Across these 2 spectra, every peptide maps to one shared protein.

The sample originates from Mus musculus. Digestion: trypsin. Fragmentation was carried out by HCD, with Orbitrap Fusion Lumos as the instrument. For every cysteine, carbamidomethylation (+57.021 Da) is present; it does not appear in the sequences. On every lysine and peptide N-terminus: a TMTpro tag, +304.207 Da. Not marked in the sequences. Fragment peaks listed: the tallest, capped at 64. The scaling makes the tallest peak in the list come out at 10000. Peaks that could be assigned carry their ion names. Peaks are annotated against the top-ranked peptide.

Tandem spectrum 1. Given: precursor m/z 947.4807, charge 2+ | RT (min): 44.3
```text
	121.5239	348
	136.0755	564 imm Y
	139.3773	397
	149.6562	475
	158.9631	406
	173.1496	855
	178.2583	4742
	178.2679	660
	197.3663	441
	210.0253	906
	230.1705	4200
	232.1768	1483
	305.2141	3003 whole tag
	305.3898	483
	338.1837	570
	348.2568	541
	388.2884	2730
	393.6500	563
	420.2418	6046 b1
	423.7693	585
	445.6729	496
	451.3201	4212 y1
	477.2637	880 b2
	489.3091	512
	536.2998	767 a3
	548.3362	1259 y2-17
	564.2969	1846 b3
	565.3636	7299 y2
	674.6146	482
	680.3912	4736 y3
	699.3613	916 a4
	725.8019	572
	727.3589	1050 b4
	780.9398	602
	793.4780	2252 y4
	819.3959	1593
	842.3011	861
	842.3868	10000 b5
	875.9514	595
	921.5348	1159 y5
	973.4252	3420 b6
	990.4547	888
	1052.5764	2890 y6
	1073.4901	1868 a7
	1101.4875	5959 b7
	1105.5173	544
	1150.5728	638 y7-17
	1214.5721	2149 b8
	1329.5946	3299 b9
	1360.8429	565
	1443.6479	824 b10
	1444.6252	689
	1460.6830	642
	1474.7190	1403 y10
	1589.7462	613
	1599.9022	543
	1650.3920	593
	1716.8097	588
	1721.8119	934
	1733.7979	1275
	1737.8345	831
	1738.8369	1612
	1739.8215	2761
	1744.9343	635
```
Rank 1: DGSYDMQIDNK (0.99)

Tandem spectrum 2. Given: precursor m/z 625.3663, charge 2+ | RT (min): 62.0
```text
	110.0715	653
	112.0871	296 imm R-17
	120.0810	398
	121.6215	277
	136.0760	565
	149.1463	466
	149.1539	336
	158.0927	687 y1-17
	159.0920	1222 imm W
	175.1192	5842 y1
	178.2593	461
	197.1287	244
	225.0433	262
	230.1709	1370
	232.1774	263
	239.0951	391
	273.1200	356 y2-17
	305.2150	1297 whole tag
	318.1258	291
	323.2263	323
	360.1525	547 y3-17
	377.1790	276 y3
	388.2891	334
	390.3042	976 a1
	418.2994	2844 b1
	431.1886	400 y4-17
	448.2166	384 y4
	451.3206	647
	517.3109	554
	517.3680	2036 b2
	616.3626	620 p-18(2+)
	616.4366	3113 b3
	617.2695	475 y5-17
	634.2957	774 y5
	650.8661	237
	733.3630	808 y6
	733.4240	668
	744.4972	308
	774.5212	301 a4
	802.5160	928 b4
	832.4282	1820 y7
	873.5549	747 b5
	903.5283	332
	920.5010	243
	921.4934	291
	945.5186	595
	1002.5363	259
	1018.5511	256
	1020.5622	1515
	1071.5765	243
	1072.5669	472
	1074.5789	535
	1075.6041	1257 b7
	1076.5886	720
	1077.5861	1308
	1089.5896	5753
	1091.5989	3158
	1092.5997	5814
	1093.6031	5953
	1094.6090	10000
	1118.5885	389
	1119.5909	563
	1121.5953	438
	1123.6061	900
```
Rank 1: LVVWASDR (0.99)

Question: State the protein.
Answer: Methylcrotonoyl-CoA carboxylase subunit alpha, mitochondrial (Mccc1, Q99MR8).

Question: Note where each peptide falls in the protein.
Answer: LVVWASDR (433-440), DGSYDMQIDNK (567-577).

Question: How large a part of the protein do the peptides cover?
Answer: Out of 717 residues, 19; that is 3%.